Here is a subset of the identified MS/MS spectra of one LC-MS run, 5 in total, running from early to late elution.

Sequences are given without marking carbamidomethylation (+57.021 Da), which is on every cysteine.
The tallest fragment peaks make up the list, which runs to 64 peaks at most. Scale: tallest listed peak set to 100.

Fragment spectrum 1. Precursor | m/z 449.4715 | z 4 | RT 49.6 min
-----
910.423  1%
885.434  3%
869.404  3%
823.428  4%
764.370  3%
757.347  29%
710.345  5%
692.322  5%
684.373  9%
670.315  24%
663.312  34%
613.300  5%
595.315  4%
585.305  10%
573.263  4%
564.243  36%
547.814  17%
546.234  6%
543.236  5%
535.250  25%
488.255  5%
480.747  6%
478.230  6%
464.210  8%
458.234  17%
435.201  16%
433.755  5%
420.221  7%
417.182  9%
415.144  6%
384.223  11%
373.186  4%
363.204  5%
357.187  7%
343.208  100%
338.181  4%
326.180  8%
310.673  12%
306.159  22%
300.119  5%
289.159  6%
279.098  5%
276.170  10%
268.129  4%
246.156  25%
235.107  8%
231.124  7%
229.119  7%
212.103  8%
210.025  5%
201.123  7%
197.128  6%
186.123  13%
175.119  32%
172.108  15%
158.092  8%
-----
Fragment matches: 175.119 is y1 +R; 246.156 is y2 +A; 343.208 is y3 +P; 172.108 is y3 2+; 458.234 is y4 +D; 573.263 is y5 +D; 670.315 is y6 +P; 757.347 is y7 +S; 885.434 is y8 +K; 420.221 is b4; 535.250 is b5 +D; 268.129 is b5 2+; 910.423 is b8 +LDF; 158.092 is y1-NH3; 326.180 is y3-NH3; 186.123 is internal GK; 201.123 is internal DL-CO; 229.119 is internal DL; 276.170 is internal FK; 279.098 is internal YD; 300.119 is internal SPD; 363.204 is internal FKS; 415.144 is internal SPDD; 464.210 is internal GKYD; 478.230 is internal DFKS
ID: AGKYDLDFKSPDDPAR
Reliability: 99%
Alternatives: none
Probably mixed in: VKMEPVVEEMR (3+, m/z 449.57): 306.159 is y2; 435.201 is y3; 488.255 is b4; 564.243 is y4; 585.305 is b5; 663.312 is y5; 684.373 is b6

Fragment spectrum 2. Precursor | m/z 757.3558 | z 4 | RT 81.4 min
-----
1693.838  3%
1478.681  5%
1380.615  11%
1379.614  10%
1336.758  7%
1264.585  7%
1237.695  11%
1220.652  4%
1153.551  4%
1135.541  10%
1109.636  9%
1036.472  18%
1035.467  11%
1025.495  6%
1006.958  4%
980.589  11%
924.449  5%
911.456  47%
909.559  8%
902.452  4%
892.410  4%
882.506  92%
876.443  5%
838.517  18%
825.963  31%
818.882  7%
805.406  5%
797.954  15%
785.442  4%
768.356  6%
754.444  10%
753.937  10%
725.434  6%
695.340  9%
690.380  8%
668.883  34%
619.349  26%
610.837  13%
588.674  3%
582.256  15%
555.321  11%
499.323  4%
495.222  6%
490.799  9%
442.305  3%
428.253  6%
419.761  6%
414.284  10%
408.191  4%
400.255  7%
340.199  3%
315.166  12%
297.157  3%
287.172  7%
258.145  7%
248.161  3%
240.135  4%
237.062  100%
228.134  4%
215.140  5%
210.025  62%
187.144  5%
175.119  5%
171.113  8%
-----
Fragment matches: 248.161 is y2 +TK; 408.191 is y3 +C; 495.222 is y4 +S; 582.256 is y5 +S; 695.340 is y6 +I; 924.449 is y8 +TQ; 1025.495 is y9 +T; 1153.551 is y10 +Q; 768.356 is y14 2+; 818.882 is y15 2+ +T; 892.410 is y16 2+ +F; 1006.958 is y19 2+ +GGD; 1035.467 is y20 2+ +G; 1135.541 is y22 2+ +SL
ID: GMGGLGGGLGSLGGGDFTSTGHQTTQISSCTK
Reliability: 90%
Alternatives: none

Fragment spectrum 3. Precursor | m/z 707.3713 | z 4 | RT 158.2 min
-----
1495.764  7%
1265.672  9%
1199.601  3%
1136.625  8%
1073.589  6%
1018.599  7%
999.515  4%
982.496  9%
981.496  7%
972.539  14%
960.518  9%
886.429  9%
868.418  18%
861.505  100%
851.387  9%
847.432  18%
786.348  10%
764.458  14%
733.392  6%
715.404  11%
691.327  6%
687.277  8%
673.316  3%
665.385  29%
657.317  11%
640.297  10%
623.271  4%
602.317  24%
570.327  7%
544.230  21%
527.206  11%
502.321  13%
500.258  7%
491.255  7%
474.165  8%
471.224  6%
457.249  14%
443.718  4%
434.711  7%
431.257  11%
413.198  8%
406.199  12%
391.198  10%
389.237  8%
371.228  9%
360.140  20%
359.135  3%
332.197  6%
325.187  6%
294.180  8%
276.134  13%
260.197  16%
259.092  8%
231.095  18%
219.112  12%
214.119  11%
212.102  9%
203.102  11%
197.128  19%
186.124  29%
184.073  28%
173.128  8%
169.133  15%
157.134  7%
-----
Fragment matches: 260.197 is y2 +LK; 389.237 is y3 +E; 502.321 is y4 +L; 665.385 is y5 +Y; 764.458 is y6 +V; 861.505 is y7 +P; 431.257 is y7 2+; 1136.625 is y9 +FQ; 1265.672 is y10 +E; 1495.764 is y12 +TE; 544.230 is b5; 657.317 is b6 +I; 886.429 is b8 +QT; 999.515 is b9 +I; 371.228 is y3-H2O; 972.539 is y8-NH3; 527.206 is b5-NH3; 640.297 is b6-NH3; 868.418 is b8-H2O; 981.496 is b9-H2O; 1199.601 is b11-H2O; 173.128 is a2; 169.133 is internal PV-CO; 197.128 is internal PV; 203.102 is internal TE-CO; 219.112 is internal FA; 231.095 is internal TE; 259.092 is internal EE; 276.134 is internal FQ; 325.187 is internal QPV; 332.197 is internal IFA; 360.140 is internal TEE; 602.317 is internal PVYLE; 715.404 is internal PVYLEL; 982.496 is b9-H2O M+1
ID: LSDNNIQTIFAITEEFQPVYLELK selected as M+1
Reliability: 90%
Alternatives: none

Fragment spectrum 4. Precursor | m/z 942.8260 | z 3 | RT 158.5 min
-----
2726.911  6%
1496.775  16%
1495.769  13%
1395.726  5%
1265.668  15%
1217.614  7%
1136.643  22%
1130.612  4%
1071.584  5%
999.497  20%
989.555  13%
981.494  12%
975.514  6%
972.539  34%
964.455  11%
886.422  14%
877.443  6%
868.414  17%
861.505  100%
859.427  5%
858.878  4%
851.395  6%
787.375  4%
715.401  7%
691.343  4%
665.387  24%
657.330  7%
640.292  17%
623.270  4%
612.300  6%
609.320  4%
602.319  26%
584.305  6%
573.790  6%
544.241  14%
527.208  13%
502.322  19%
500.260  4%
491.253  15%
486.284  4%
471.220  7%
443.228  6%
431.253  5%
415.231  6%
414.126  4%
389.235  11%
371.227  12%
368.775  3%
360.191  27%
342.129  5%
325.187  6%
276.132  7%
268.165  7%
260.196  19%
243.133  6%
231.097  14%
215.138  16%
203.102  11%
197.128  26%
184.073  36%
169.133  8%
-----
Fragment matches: 260.196 is y2 +LK; 389.235 is y3 +E; 502.322 is y4 +L; 665.387 is y5 +Y; 861.505 is y7 +PV; 431.253 is y7 2+; 989.555 is y8 +Q; 1136.643 is y9 +F; 1265.668 is y10 +E; 1495.769 is y12 +TE; 544.241 is b5; 657.330 is b6 +I; 886.422 is b8 +QT; 999.497 is b9 +I; 1217.614 is b11 +FA; 371.227 is y3-H2O; 972.539 is y8-NH3; 486.284 is y8-H2O 2+; 527.208 is b5-NH3; 640.292 is b6-NH3; 868.414 is b8-H2O; 981.494 is b9-H2O; 169.133 is internal PV-CO; 197.128 is internal PV; 203.102 is internal TE-CO; 215.138 is internal TI; 231.097 is internal TE; 243.133 is internal LE; 276.132 is internal FQ; 325.187 is internal QPV; 360.191 is internal PVY; 602.319 is internal PVYLE; 715.401 is internal PVYLEL; 1496.775 is y12 M+1
ID: LSDNNIQTIFAITEEFQPVYLELK selected as M+1
Reliability: 90%
Alternatives: none

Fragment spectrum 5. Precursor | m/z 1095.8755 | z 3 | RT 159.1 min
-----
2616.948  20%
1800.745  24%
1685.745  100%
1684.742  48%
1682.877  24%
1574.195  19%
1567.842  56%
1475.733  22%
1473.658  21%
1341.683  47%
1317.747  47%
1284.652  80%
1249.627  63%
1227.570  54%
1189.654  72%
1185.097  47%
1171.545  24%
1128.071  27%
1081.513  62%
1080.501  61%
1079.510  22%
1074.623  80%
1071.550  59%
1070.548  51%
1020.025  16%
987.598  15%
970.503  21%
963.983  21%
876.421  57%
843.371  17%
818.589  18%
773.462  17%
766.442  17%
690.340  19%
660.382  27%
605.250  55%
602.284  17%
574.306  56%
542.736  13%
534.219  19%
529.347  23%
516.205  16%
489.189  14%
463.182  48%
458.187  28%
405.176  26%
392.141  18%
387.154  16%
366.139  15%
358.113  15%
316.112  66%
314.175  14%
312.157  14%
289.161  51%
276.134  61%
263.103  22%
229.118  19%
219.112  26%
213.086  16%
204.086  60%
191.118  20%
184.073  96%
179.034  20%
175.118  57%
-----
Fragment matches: 175.118 is y1 +R; 529.347 is y4 +QLL; 660.382 is y5 +M; 773.462 is y6 +I; 987.598 is y8 +TL; 1074.623 is y9 +S; 1189.654 is y10 +D; 1317.747 is y11 +K; 1567.842 is y13 +SY; 1682.877 is y14 +D; 1020.025 is y17 2+ +LNE; 1070.548 is y18 2+ +T; 1128.071 is y19 2+ +D; 1284.652 is y22 2+ +AEL; 405.176 is b4; 534.219 is b5 +E; 605.250 is b6 +A; 516.205 is b5-H2O; 316.112 is internal DEA; 463.182 is internal AFDE
ID: AAFDEAIAELDTLNEDSYKDSTLIMQLLR
Reliability: 99%
Alternatives: none

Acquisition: The sample derives from Salmo salar. Sample conditions: material: blood plasma. The proteins underwent trypsin digestion. The instrument was Q Exactive.